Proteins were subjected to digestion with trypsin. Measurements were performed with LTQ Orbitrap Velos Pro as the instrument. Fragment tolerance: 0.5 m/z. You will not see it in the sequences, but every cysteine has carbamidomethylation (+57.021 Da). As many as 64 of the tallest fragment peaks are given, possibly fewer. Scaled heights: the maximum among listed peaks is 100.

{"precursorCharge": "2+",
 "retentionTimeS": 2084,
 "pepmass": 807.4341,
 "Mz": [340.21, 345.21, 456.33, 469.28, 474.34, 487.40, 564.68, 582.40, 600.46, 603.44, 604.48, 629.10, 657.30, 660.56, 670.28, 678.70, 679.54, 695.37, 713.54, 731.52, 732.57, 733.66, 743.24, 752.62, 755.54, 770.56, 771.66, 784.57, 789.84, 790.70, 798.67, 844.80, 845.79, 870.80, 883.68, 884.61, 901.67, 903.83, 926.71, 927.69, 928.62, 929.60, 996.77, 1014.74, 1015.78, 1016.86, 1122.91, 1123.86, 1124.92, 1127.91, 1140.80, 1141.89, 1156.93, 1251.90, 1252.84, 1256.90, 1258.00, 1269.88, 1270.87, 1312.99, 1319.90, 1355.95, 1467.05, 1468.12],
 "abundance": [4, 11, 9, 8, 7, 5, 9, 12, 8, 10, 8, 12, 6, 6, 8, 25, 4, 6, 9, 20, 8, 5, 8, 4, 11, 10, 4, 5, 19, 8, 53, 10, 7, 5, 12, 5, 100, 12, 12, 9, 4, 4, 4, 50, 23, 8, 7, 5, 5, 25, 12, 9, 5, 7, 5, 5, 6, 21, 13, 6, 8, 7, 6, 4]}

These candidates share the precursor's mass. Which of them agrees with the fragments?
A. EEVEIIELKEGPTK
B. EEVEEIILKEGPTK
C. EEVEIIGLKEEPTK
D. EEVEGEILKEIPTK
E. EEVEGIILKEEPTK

Choice C, EEVEIIGLKEEPTK. Series b and y, matched ions: 15 for A, 11 for B, 22 for C, 12 for D and 19 for E.

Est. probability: 0.99
Peak labels: 901.67 is y(8); 798.67 is precursor-H2O++; 1014.74 is y(9); 678.70 is y(12)++; 1127.91 is y(10); 1015.78 is y(9) M+1; 1269.88 is b(11); 731.52 is y(6); 1270.87 is b(11) M+1; 1140.80 is b(10); 883.68 is b(8); 582.40 is b(5)-H2O; 629.10 is y(11)++; 603.44 is y(5); 844.80 is y(7); 770.56 is b(7); 564.68 is y(10)++; 713.54 is b(6); 456.33 is y(4)-H2O; 1141.89 is b(10) M+1; 600.46 is b(5); 732.57 is y(6) M+1; 743.24 is y(13)++; 469.28 is b(4)-H2O; 1355.95 is y(12); 1122.91 is b(10)-H2O; 474.34 is y(4); 1251.90 is b(11)-H2O; 695.37 is b(6)-H2O; 1467.05 is y(13)-H2O; 487.40 is b(4); 1256.90 is y(11); 340.21 is b(3)-H2O; 752.62 is b(7)-H2O; 996.77 is y(9)-H2O; 1468.12 is y(13)-H2O M+1; 771.66 is b(7) M+1